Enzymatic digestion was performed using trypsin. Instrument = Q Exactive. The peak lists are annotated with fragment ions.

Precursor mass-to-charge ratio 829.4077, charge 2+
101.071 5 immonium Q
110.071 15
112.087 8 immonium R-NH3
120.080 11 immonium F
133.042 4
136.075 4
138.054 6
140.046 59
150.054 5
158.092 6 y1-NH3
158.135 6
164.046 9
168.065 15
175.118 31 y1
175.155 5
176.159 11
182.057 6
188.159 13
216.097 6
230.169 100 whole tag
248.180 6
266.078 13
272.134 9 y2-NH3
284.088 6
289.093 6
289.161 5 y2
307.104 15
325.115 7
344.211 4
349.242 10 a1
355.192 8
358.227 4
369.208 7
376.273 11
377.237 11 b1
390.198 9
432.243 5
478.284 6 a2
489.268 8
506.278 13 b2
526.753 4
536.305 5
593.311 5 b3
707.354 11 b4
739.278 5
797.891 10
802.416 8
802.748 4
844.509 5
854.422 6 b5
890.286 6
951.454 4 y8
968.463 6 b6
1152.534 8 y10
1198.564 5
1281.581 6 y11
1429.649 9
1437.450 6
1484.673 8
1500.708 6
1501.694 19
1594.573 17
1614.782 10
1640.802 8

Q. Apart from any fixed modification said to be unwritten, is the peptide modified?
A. Yes. Reportable: a TMT 6/10/11-plex tag on the N-terminus.

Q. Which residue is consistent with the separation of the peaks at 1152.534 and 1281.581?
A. Spacing 129.047 -> glutamate (E), residue mass 129.043.

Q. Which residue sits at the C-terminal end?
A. R, arginine.

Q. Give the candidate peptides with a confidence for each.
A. (tmt)-FESNFNTQATNR
Probability: 99%

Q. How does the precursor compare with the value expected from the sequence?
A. Referenced to the computed m/z of 829.4102, the error is -3.0 ppm.

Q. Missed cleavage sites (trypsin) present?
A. No.

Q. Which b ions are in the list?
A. b1, b2, b3, b4, b5 and b6.